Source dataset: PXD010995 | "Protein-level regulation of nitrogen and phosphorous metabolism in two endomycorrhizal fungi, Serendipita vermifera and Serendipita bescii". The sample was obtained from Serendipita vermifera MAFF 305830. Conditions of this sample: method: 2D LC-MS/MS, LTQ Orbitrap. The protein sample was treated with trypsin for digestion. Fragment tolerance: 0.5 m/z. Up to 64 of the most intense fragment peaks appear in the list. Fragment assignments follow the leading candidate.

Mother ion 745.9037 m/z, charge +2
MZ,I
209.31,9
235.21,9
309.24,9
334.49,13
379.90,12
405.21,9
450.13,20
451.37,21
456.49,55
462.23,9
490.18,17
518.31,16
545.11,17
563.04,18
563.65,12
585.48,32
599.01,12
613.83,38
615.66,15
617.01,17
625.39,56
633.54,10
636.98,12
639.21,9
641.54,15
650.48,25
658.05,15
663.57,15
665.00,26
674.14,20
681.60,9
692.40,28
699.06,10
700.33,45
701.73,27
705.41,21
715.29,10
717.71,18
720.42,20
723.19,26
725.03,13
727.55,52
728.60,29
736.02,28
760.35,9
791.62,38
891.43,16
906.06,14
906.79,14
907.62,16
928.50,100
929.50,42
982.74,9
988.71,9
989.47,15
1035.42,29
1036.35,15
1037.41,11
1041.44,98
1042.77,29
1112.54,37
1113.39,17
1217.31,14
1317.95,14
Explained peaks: 456.49 y4, 585.48 y5 +E, 700.33 y6 +D, 928.50 y8 +Q(+0.98)V, 1041.44 y9 +I, 1112.54 y10 +A, 625.39 y11²⁺ +H, 450.13 b5, 692.40 b7 +IQ(+0.98), 791.62 b8 +V, 1035.42 b10 +DE, 929.50 y8 iso1, 1036.35 b10 iso1, 1113.39 y10 iso1
Assignment: AGIHAIQ(+0.98)VDEPAIR (confidence 99%)
PTMs: deamidation on Q7; Elemental formula: C65H107N19O21; Calculated mass: 1489.7889 Da; Mass error: +2.7 ppm; Share of listed intensity explained: 42%; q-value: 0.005; Protein match: 5-methyltetrahydropteroyltriglutamate--homocysteine S-methyltransferase (M408DRAFT_67761, A0A0C3AYI7); Residues: 601-614; Taxon: Serendipita vermifera; Measured neutral mass: 1489.793 Da; Stretches of unproven order: A1-I3, P11-R14